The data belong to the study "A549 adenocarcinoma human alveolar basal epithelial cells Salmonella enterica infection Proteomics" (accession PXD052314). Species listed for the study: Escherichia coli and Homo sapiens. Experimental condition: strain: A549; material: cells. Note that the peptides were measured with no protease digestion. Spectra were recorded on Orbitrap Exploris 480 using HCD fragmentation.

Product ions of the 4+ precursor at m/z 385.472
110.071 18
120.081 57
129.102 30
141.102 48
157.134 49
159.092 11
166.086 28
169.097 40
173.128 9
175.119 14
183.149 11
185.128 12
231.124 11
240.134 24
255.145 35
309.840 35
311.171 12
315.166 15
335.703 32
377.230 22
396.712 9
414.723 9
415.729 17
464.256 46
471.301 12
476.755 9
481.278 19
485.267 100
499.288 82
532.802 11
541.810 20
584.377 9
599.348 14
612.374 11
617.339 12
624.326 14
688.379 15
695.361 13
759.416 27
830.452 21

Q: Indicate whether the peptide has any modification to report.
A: No, none.

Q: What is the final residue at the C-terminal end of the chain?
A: Valine (V).

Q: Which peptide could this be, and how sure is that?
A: KEALGIPAAASFKHV (99%)

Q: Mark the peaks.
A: 499.288: b(5) | 120.081: imm F | 157.134: int AL-CO | 141.102: int PA-CO | 464.256: y(9)^2 | 169.097: int PA | 309.840: y(9)^3 | 255.145: y(2) | 759.416: y(7) | 240.134: b(2)-H2O | 830.452: y(8) | 481.278: b(5)-H2O | 110.071: imm H | 415.729: y(8)^2 | 688.379: y(6) | 617.339: y(5) | 185.128: int AL | 311.171: b(3)-H2O | 612.374: b(6) | 584.377: a(6)